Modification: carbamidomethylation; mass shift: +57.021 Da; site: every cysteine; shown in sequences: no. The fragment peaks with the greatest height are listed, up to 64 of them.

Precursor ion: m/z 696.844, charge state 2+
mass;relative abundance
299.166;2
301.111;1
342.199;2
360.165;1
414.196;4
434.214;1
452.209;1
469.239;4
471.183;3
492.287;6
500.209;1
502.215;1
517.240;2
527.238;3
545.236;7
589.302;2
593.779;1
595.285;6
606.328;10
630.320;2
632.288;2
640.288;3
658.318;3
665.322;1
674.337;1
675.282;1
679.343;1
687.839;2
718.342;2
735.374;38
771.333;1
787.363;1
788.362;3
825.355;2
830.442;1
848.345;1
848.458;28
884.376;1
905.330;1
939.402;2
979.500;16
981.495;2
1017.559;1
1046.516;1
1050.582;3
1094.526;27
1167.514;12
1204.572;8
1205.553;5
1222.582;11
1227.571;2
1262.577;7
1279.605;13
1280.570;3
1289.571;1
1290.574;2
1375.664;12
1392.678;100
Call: IGQDMIENGFLR (very high)
Modifications: none | Elemental formula: C60H97N17O19S | Calculated monoisotopic mass: 1391.6867 Da | Bond coverage: 8 of 11 | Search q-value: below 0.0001 | Source protein: Rho-GTPase-activating protein 8 (PDIGIT_LOCUS14780, A0A9W4USM2) | Neutral mass: 1391.673 Da | Order not fixed by the main ion series: G9-R12
Fragment assignments: b3 = 299.166; internal GQD = 301.111; b4 = 414.196; y4 = 492.287; a5 = 517.240; b5 = 545.236; y5-NH3 = 589.302; y5 = 606.328; a6 = 630.320; b6 = 658.318; parent-H2O 2+ = 687.839; y6-NH3 = 718.342; y6 = 735.374; b7 = 787.363; y7-H2O = 830.442; y7 = 848.458; b8-NH3 = 884.376; y8 = 979.500; y9 = 1094.526; y10-H2O = 1204.572; y10-NH3 = 1205.553; y10 = 1222.582; y11-NH3 = 1262.577; y11 = 1279.605; parent = 1392.678

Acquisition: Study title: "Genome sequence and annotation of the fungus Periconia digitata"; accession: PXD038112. The sample was sourced from Periconia digitata. Conditions of this sample: strain: Y3 (CNCM I-4278); material: mycelium. For digestion, trypsin was used. The mass spectrometer was timsTOF Pro.